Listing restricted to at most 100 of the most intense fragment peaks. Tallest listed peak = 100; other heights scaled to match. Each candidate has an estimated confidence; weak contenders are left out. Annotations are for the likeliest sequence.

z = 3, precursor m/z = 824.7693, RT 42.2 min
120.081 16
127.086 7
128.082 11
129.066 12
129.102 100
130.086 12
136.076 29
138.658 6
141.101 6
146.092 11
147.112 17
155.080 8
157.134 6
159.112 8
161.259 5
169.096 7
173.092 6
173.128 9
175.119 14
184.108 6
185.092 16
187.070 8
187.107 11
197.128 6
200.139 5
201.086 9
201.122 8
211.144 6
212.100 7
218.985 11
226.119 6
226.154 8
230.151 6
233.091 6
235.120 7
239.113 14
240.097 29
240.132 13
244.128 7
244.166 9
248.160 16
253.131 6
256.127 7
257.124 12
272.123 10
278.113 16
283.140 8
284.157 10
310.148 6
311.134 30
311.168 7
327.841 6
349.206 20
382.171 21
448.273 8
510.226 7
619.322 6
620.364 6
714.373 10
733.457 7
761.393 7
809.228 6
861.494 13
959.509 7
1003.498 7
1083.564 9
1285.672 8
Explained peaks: y1 +K 147.112; y2 +T 248.160; y3 +T 349.206; y4 +V 448.273; y6 +TA 620.364; y7 +L 733.457; y8 +Q 861.494; b2 +QQ 257.124; y1-H2O 129.102; y1-NH3 130.086; y2-H2O 230.151; b2-H2O 239.113; b2-NH3 240.097; b3-H2O 310.148; b3-NH3 311.134; b4-NH3 382.171; b5-H2O 510.226; internal AAE 272.123
Hits: {"QQAAEIEKQQEEAKQLTAVTTK": "90%"}
Elemental formula: C104H178N30O39
Monoisotopic mass: 2471.2867 Da
Precursor neutral mass: 2471.286 Da
Order not fixed by the main ion series: A3-K14, T17-A18

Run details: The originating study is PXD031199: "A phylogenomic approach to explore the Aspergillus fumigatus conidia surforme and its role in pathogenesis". Sample details: material: conidial surface peptides (trypsin shaving); medium: potato dextrose agar. Enzymatic digestion was performed using trypsin. Data acquired on Q Exactive HF.